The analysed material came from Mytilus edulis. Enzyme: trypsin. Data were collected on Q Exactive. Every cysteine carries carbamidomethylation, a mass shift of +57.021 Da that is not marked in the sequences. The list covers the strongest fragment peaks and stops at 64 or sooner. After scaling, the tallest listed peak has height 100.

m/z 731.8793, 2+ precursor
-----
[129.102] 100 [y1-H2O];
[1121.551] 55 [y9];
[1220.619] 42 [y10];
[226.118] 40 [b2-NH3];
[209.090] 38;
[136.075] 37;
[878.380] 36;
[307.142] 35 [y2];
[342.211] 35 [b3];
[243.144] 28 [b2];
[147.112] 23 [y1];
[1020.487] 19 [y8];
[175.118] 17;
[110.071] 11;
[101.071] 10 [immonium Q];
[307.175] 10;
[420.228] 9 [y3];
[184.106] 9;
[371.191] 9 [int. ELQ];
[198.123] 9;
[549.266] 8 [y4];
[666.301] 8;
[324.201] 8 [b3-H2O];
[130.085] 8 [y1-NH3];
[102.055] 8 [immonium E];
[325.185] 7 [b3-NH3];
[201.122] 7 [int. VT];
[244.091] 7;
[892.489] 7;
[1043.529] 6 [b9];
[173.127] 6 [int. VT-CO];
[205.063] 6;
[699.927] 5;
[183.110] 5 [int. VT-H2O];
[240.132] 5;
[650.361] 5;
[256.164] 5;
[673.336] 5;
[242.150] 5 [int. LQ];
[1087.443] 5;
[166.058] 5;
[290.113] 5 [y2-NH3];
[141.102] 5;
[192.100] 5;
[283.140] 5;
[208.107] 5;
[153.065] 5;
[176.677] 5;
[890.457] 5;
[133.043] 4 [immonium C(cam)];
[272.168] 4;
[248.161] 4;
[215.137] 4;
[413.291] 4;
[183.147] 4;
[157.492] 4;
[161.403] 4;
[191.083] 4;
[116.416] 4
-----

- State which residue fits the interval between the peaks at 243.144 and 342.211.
  It works out to 99.067, which fits valine (V) (residue mass 99.068).

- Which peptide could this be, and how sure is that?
  NKVTTELQEICK
Match confidence: near certain, 99%

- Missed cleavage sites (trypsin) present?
  1: after K2.

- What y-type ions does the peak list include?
  y1, y2, y3, y4, y8, y9 and y10.